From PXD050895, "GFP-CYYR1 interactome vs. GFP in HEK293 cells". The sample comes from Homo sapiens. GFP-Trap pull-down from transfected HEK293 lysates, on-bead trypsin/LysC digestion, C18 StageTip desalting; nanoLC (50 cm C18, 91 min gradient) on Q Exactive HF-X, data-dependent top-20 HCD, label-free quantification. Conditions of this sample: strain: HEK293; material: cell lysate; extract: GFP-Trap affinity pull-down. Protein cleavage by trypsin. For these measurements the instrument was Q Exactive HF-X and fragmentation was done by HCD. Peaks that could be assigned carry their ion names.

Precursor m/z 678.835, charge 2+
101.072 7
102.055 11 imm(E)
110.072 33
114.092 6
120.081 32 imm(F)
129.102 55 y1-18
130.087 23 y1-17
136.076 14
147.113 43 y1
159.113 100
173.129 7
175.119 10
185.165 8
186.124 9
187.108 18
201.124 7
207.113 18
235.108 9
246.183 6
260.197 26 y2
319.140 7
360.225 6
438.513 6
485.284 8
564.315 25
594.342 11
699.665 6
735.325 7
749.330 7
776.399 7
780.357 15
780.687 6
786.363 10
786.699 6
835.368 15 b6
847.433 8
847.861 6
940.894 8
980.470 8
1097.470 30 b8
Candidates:
1. TFREWDFDLK - probable, 90%
Molecular formula: C64H89N15O18
Share of listed intensity explained: 37%
Cleavages seen: 3 of 9
Species: Homo sapiens
Neutral mass: 1355.655 Da